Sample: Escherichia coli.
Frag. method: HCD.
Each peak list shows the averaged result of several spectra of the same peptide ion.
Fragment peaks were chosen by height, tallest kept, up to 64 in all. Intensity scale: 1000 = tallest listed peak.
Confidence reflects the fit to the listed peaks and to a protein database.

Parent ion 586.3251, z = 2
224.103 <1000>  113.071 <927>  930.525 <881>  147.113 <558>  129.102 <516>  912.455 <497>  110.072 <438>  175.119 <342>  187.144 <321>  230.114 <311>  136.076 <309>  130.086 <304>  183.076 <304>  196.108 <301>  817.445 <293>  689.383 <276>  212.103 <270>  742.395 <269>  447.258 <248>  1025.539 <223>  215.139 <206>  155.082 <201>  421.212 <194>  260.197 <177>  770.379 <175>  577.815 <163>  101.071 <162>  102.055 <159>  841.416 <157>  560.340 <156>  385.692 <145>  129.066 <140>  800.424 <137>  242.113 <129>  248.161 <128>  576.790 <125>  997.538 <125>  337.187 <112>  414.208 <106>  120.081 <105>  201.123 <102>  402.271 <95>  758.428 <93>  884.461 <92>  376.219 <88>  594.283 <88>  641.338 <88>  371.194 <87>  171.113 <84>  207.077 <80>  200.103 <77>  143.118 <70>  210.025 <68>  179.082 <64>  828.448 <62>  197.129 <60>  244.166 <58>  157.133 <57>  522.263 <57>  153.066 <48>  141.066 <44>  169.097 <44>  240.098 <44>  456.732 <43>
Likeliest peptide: RAADNLEAAIK, 99%
PTMs: none; Monoisotopic mass: 1170.6357 Da; Bond coverage: 6 of 10; Taxon: Escherichia coli; Stretches of unproven order: R1-D4, N5-L6
Matched peaks:
224.103 <1000>[n/a]  113.071 <927>[n/a]  930.525 <881>[n/a]  147.113 <558>[y(1)]  129.102 <516>[y(1)-H2O]  912.455 <497>[b(9)]  110.072 <438>[n/a]  175.119 <342>[n/a]  187.144 <321>[n/a]  230.114 <311>[n/a]  136.076 <309>[n/a]  130.086 <304>[y(1)-NH3]  183.076 <304>[n/a]  196.108 <301>[n/a]  817.445 <293>[n/a]  689.383 <276>[n/a]  212.103 <270>[n/a]  742.395 <269>[n/a]  447.258 <248>[n/a]  1025.539 <223>[b(10)]  215.139 <206>[n/a]  155.082 <201>[n/a]  421.212 <194>[b(8)++]  260.197 <177>[y(2)]  770.379 <175>[b(7)]  577.815 <163>[precursor-NH3++]  101.071 <162>[n/a]  102.055 <159>[Imm-E]  841.416 <157>[b(8)]  560.340 <156>[n/a]  385.692 <145>[b(7)++]  129.066 <140>[n/a]  800.424 <137>[n/a]  242.113 <129>[n/a]  248.161 <128>[n/a]  576.790 <125>[n/a]  997.538 <125>[y(10)-H2O]  337.187 <112>[n/a]  414.208 <106>[b(4)]  120.081 <105>[n/a]  201.123 <102>[n/a]  402.271 <95>[y(4)]  758.428 <93>[n/a]  884.461 <92>[a(9)]  376.219 <88>[n/a]  594.283 <88>[n/a]  641.338 <88>[b(6)]  371.194 <87>[n/a]  171.113 <84>[n/a]  207.077 <80>[n/a]  200.103 <77>[n/a]  143.118 <70>[n/a]  210.025 <68>[n/a]  179.082 <64>[n/a]  828.448 <62>[n/a]  197.129 <60>[n/a]  244.166 <58>[n/a]  157.133 <57>[n/a]  522.263 <57>[n/a]  153.066 <48>[n/a]  141.066 <44>[n/a]  169.097 <44>[n/a]  240.098 <44>[n/a]  456.732 <43>[b(9)++]